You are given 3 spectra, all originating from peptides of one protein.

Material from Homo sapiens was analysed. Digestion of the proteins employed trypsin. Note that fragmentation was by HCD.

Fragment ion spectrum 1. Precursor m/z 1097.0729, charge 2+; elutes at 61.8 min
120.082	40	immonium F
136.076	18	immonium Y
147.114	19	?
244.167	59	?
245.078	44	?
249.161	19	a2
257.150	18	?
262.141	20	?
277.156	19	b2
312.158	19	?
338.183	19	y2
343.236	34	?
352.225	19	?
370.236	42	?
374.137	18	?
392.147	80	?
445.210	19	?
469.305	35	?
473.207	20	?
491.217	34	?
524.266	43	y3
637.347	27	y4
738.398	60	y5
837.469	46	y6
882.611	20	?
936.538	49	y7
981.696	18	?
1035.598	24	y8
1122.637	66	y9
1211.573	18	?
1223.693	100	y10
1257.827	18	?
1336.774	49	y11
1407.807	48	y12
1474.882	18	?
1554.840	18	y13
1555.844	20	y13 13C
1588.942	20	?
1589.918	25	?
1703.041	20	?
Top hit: IYSFQM[+15.9949]ALTSVVVTLWYR
Match probability: 90%
Probable second peptide in the scan: EDFVLDSEYLVTLLVIVPK [z=2] - y1 147.114, y2 244.167, b2 245.078, y3 343.236, b3 392.147, b4 491.217, y8 882.611, y11 1257.827

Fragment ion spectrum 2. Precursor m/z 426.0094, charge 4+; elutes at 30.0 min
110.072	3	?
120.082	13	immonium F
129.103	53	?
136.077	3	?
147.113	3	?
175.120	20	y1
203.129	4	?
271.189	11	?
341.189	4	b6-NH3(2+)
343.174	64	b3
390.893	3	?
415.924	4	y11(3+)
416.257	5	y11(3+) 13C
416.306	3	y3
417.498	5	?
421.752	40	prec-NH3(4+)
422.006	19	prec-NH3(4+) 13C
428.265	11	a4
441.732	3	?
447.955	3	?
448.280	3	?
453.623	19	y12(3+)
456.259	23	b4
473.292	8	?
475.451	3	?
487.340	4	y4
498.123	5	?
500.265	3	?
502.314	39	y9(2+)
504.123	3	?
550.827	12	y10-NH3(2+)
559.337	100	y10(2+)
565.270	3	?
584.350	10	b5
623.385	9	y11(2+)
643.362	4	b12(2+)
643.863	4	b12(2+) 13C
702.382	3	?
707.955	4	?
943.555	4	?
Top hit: ARDLKNGGRFVALKR
Match probability: 99%

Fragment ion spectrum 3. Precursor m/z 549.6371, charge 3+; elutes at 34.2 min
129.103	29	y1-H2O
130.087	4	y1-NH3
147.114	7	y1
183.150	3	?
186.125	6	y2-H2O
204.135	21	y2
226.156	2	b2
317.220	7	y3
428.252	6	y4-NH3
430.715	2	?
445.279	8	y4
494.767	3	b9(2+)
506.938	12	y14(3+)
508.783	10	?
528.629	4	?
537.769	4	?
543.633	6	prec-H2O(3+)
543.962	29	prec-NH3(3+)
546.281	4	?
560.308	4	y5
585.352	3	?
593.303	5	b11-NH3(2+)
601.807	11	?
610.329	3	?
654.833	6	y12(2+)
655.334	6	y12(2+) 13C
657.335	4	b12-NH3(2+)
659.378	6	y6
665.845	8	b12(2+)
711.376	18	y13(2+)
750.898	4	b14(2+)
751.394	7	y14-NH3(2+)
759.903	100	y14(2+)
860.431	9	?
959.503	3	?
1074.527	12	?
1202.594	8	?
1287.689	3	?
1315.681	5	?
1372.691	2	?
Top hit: KPLFRGSSDVDQLGK
Match probability: 99%

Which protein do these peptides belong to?
Cyclin-dependent kinase 6 (CDK6, Q00534).

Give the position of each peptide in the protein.
ARDLKNGGRFVALKR (30-44), IYSFQMALTSVVVTLWYR (169-186), KPLFRGSSDVDQLGK (216-230).

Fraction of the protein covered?
48/326 residues (15%).